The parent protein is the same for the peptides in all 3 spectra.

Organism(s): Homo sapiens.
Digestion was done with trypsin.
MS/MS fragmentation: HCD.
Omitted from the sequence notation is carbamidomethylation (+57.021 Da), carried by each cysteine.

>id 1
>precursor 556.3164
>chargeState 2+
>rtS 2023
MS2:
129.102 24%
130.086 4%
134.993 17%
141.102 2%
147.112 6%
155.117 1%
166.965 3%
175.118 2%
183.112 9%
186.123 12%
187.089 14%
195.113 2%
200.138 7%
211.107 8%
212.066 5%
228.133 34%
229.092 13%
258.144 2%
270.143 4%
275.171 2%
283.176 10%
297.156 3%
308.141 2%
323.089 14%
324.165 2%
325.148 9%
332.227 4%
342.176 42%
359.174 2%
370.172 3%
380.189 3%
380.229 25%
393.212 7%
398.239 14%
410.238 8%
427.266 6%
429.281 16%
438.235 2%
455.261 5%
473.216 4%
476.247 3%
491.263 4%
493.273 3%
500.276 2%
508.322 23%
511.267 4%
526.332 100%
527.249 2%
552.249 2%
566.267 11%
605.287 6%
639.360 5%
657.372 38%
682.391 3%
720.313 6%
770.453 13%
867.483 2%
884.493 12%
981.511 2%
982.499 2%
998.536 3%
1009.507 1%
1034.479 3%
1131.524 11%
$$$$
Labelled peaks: 147.112 -> y1 | 332.227 -> y3 | 429.281 -> y4 | 526.332 -> y5 | 657.372 -> y6 | 770.453 -> y7 | 884.493 -> y8 | 998.536 -> y9 | 228.133 -> b2 | 342.176 -> b3 | 455.261 -> b4 | 129.102 -> y1-H2O | 130.086 -> y1-NH3 | 867.483 -> y8-NH3 | 981.511 -> y9-NH3 | 491.263 -> y9-NH3²⁺ | 211.107 -> b2-NH3 | 324.165 -> b3-H2O | 325.148 -> b3-NH3 | 438.235 -> b4-NH3 | 200.138 -> a2 | 427.266 -> a4 | 186.123 -> GK internal | 195.113 -> PP internal | 229.092 -> NN internal | 283.176 -> PGK internal | 359.174 -> NLM internal | 380.229 -> PPGK internal | 473.216 -> NNLM internal
Peptide matches: {"INNLMPPGKK": 0.99}

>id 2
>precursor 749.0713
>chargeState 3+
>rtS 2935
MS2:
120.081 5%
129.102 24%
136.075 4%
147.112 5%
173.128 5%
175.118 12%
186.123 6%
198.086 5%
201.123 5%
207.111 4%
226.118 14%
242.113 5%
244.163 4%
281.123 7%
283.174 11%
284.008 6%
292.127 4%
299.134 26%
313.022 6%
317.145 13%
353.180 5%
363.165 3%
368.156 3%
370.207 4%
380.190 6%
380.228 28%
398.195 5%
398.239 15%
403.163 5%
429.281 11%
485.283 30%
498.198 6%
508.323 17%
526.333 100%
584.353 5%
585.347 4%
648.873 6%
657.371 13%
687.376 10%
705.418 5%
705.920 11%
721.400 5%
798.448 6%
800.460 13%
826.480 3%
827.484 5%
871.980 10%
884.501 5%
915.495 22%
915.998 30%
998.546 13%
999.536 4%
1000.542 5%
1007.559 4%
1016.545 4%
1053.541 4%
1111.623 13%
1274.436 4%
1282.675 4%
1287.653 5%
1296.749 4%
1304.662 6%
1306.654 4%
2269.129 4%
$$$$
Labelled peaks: 147.112 -> y1 | 429.281 -> y4 | 526.333 -> y5 | 657.371 -> y6 | 884.501 -> y8 | 998.546 -> y9 | 1111.623 -> y10 | 1296.749 -> y12 | 648.873 -> y12²⁺ | 705.418 -> y13²⁺ | 798.448 -> y15²⁺ | 871.980 -> y16²⁺ | 915.495 -> y17²⁺ | 317.145 -> b4 | 129.102 -> y1-H2O | 198.086 -> b3-H2O | 299.134 -> b4-H2O | 173.128 -> TV-CO internal | 186.123 -> GK internal | 201.123 -> TV internal | 283.174 -> PGK internal | 292.127 -> SFG internal | 380.228 -> PPGK internal | 120.081 -> Imm-F | 915.998 -> y17²⁺ M+1
Peptide matches: {"GSATVSFGELGKINNLMPPGKK": 0.99}

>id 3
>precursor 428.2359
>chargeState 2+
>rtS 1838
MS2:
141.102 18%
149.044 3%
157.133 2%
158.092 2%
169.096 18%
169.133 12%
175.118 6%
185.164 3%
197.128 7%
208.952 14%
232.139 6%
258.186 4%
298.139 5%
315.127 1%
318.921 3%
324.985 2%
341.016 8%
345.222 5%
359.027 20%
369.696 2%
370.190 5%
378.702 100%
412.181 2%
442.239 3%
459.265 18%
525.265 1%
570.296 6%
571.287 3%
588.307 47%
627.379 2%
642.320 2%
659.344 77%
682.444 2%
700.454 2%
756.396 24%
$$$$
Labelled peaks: 175.118 -> y1 | 232.139 -> y2 | 345.222 -> y3 | 459.265 -> y4 | 588.307 -> y5 | 659.344 -> y6 | 756.396 -> y7 | 378.702 -> y7²⁺ | 197.128 -> b2 | 158.092 -> y1-NH3 | 442.239 -> y4-NH3 | 570.296 -> y5-H2O | 642.320 -> y6-NH3 | 369.696 -> y7-H2O²⁺ | 370.190 -> y7-NH3²⁺ | 169.133 -> a2 | 141.102 -> PA-CO internal | 169.096 -> PA internal | 298.139 -> PAE internal | 315.127 -> AEN internal | 412.181 -> PAEN internal | 525.265 -> PAENL internal
Peptide matches: {"VPAENLGR": 0.99}

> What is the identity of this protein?
Arginine-hydroxylase NDUFAF5, mitochondrial (NDUFAF5, Q5TEU4).

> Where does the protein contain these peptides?
VPAENLGR (19-26), GSATVSFGELGKINNLMPPGKK (322-343), INNLMPPGKK (334-343).

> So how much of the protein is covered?
Covered residues: 30/345 (9%).